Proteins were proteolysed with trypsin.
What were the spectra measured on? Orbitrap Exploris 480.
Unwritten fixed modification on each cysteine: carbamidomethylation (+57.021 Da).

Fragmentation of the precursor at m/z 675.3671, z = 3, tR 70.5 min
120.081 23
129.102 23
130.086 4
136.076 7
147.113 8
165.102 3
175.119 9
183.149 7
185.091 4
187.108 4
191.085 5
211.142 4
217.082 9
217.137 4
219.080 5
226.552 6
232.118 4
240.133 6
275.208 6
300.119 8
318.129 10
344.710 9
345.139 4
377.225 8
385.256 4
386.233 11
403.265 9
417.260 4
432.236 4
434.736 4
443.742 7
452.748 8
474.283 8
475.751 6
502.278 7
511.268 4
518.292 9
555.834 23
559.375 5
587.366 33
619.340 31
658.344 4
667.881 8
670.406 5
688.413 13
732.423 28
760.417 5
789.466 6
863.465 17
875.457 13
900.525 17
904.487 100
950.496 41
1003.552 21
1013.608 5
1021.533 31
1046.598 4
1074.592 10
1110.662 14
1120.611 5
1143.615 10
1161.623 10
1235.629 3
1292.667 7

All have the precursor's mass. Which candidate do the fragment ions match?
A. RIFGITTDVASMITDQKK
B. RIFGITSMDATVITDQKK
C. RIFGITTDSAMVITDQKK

Answer: A

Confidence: 0.99
Fragment ions: 120.081: imm. F, 129.102: y(1)-H2O, 130.086: y(1)-NH3, 147.113: y(1), 191.085: int SM-CO, 217.082: int TD, 219.080: int SM, 275.208: y(2), 300.119: int TTD-H2O, 318.129: int TTD, 344.710: b(6)++, 345.139: int TDQ, 385.256: y(3)-H2O, 403.265: y(3), 417.260: b(3), 432.236: y(7)++, 443.742: b(8)-H2O++, 452.748: b(8)++, 474.283: b(4), 475.751: y(8)++, 502.278: b(9)++, 511.268: y(9)++, 518.292: y(4), 587.366: b(5), 619.340: y(5), 670.406: b(6)-H2O, 688.413: b(6), 732.423: y(6), 789.466: b(7), 863.465: y(7), 904.487: b(8), 950.496: y(8), 1003.552: b(9), 1021.533: y(9), 1046.598: a(10), 1074.592: b(10), 1120.611: y(10), 1143.615: b(11)-H2O, 1161.623: b(11), 1235.629: y(11), 1292.667: b(12)